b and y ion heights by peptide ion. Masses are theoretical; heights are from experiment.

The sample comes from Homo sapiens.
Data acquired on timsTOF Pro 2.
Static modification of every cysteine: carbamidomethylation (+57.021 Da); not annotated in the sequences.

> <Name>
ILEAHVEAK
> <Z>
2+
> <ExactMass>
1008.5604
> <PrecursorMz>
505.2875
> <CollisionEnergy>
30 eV
| mz | rel_int | annotation |
| ----- | ----- | ----- |
| 218.150 | 308 | y2 |
| 227.175 | 291 | b2 |
| 347.193 | 304 | y3 |
| 356.218 | 247 | b3 |
| 427.255 | 163 | b4 |
| 446.261 | 167 | y4 |
| 564.314 | 247 | b5 |
| 583.320 | 674 | y5 |
| 654.357 | 802 | y6 |
| 663.382 | 440 | b6 |
| 783.400 | 1000 | y7 |
| 792.425 | 379 | b7 |
| 863.462 | 247 | b8 |
| 896.484 | 714 | y8 |

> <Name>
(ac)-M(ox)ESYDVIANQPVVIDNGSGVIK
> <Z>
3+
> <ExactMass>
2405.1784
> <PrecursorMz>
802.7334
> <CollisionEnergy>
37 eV
| mz | rel_int | annotation |
| ----- | ----- | ----- |
| 319.096 | 857 | b2 |
| 406.128 | 440 | b3 |
| 416.287 | 310 | y4 |
| 503.319 | 774 | y5 |
| 560.340 | 679 | y6 |
| 569.191 | 643 | b4 |
| 599.346 | 298 | y12^2 |
| 674.383 | 274 | y7 |
| 684.218 | 1000 | b5 |
| 783.287 | 738 | b6 |
| 789.410 | 679 | y8 |
| 812.457 | 452 | y16^2 |
| 861.991 | 655 | y17^2 |
| 896.371 | 583 | b7 |
| 902.494 | 452 | y9 |
| 919.505 | 500 | y18^2 |
| 1001.563 | 119 | y10 |
| 1100.631 | 655 | y11 |
| 1109.073 | 952 | y21^2 |
| 1197.684 | 881 | y12 |
| 1209.509 | 810 | b10 |
| 1510.822 | 464 | y15 |

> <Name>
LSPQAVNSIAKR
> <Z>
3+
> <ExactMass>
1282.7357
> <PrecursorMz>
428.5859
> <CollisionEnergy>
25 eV
| mz | rel_int | annotation |
| ----- | ----- | ----- |
| 201.123 | 179 | b2 |
| 303.214 | 354 | y2 |
| 344.709 | 263 | y6^2 |
| 374.251 | 1000 | y3 |
| 394.243 | 359 | y7^2 |
| 429.761 | 371 | y8^2 |
| 487.335 | 295 | y4 |
| 493.791 | 375 | y9^2 |
| 497.272 | 231 | b5 |
| 542.317 | 259 | y10^2 |
| 555.319 | 211 | b11^2 |
| 574.367 | 378 | y5 |
| 585.833 | 590 | y11^2 |
| 688.410 | 207 | y6 |
| 710.383 | 88 | b7 |
| 787.478 | 219 | y7 |
| 858.516 | 44 | y8 |
| 986.574 | 223 | y9 |

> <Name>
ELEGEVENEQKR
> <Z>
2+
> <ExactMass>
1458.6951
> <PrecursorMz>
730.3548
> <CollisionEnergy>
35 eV
| mz | rel_int | annotation |
| ----- | ----- | ----- |
| 372.177 | 617 | b3 |
| 429.198 | 439 | b4 |
| 431.272 | 673 | y3 |
| 558.241 | 561 | b5 |
| 560.315 | 766 | y4 |
| 674.358 | 785 | y5 |
| 786.352 | 1000 | b7 |
| 803.401 | 738 | y6 |
| 902.469 | 206 | y7 |
| 1031.512 | 243 | y8 |
| 1088.533 | 206 | y9 |
| 1217.576 | 215 | y10 |

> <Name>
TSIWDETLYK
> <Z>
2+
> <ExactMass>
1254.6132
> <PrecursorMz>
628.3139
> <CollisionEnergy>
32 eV
| mz | rel_int | annotation |
| ----- | ----- | ----- |
| 302.171 | 75 | b3 |
| 310.176 | 114 | y2 |
| 423.260 | 164 | y3 |
| 488.250 | 156 | b4 |
| 524.308 | 120 | y4 |
| 603.277 | 158 | b5 |
| 653.350 | 112 | y5 |
| 768.377 | 286 | y6 |
| 833.368 | 68 | b7 |
| 954.457 | 1000 | y7 |
| 1067.541 | 364 | y8 |
| 1154.573 | 234 | y9 |

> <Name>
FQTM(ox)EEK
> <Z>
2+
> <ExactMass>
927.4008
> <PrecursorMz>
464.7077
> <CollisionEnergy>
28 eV
| mz | rel_int | annotation |
| ----- | ----- | ----- |
| 276.134 | 140 | b2 |
| 276.155 | 70 | y2 |
| 377.182 | 128 | b3 |
| 405.198 | 93 | y3 |
| 524.217 | 99 | b4 |
| 552.233 | 120 | y4 |
| 653.260 | 118 | b5 |
| 653.281 | 1000 | y5 |
| 781.340 | 572 | y6 |